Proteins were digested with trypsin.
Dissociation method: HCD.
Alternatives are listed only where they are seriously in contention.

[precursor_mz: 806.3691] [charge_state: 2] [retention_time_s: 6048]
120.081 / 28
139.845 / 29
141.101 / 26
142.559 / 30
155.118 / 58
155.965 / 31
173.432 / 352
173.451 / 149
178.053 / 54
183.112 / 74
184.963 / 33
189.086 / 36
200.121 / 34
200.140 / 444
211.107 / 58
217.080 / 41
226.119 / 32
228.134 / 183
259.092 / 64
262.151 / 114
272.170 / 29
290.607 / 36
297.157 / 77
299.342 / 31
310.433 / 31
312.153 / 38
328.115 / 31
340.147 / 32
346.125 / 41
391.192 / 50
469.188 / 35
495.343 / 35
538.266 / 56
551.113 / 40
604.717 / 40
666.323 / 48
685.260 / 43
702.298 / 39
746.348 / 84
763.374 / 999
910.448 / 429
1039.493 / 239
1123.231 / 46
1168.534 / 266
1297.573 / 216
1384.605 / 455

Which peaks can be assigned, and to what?
262.151 [y2] | 391.192 [y3] | 538.266 [y4] | 666.323 [y5] | 763.374 [y6] | 910.448 [y7] | 1039.493 [y8] | 1168.534 [y9] | 1297.573 [y10] | 1384.605 [y11] | 228.134 [b2] | 702.298 [b6] | 746.348 [y6-NH3] | 211.107 [b2-NH3] | 297.157 [b3-H2O] | 685.260 [b6-NH3] | 200.140 [a2] | 189.086 [SE-CO internal] | 217.080 [SE internal] | 226.119 [PQ internal] | 259.092 [EE internal] | 328.115 [SEE-H2O internal] | 346.125 [SEE internal] | 120.081 [immonium F]

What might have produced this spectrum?
NLSEEEFPQFESR
Confidence: 99%

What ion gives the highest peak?
m/z 763.374 is assigned as y6, that is, the last 6 residues (PQFESR), charge 1+.

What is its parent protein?
Tudor domain-containing protein 6 (Tdrd6, P61407), residues 1978 to 1990.

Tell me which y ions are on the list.
y2, y3, y4, y5, y6, y7, y8, y9, y10 and y11.

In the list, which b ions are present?
b2 and b6.